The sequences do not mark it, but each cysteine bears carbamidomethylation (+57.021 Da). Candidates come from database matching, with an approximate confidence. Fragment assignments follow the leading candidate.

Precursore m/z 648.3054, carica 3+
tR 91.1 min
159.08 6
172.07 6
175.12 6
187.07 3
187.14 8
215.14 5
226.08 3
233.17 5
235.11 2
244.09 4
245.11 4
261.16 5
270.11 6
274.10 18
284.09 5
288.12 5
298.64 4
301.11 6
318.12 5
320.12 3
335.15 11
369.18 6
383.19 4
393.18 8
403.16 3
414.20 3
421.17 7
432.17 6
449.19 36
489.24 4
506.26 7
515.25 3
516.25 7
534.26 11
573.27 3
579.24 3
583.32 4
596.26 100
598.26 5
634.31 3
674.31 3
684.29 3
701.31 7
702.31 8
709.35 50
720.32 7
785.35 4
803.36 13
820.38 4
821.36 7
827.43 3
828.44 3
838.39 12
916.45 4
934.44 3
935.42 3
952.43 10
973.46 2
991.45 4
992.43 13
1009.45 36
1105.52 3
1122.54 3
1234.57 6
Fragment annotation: [(175.12, "y1"), (335.15, "y2"), (449.19, "y3"), (596.26, "y4"), (298.64, "y4²⁺"), (709.35, "y5"), (838.39, "y6"), (952.43, "y7"), (1009.45, "y8"), (1122.54, "y9"), (159.08, "b2"), (274.10, "b3"), (421.17, "b4"), (534.26, "b5"), (720.32, "b7"), (821.36, "b8"), (1105.52, "b11"), (1234.57, "b12"), (318.12, "y2-NH3"), (432.17, "y3-NH3"), (579.24, "y4-NH3"), (820.38, "y6-H2O"), (991.45, "y8-H2O"), (992.43, "y8-NH3"), (403.16, "b4-H2O"), (516.25, "b5-H2O"), (573.27, "b6-H2O"), (702.31, "b7-H2O"), (803.36, "b8-H2O"), (916.45, "b9-H2O"), (973.46, "b10-H2O"), (393.18, "a4"), (506.26, "a5"), (172.07, "internal GN"), (187.07, "internal GE"), (187.14, "internal TI-CO"), (215.14, "internal TI"), (226.08, "internal NE-H2O"), (233.17, "internal FL-CO"), (244.09, "internal NE"), (261.16, "internal FL"), (270.11, "internal GET-H2O"), (288.12, "internal GET"), (301.11, "internal GNE"), (320.12, "internal GDF"), (414.20, "internal IGNE")]
ID: TGDFLGETIGNELFNCR
P(correct): 0.99
Modified residues: only the fixed ones; Elemental formula: C83H127N23O29S; Backbone bonds with an ion: 14 of 16; Protein: Ubiquitin carboxyl-terminal hydrolase 34 (USP34, Q70CQ2); Location: 726-742; Taxon: Homo sapiens; Precursor neutral mass: 1941.894 Da

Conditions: The sample comes from Homo sapiens. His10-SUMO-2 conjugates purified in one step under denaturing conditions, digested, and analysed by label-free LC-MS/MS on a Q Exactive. Digestion enzyme: trypsin. Ion dissociation was performed by HCD.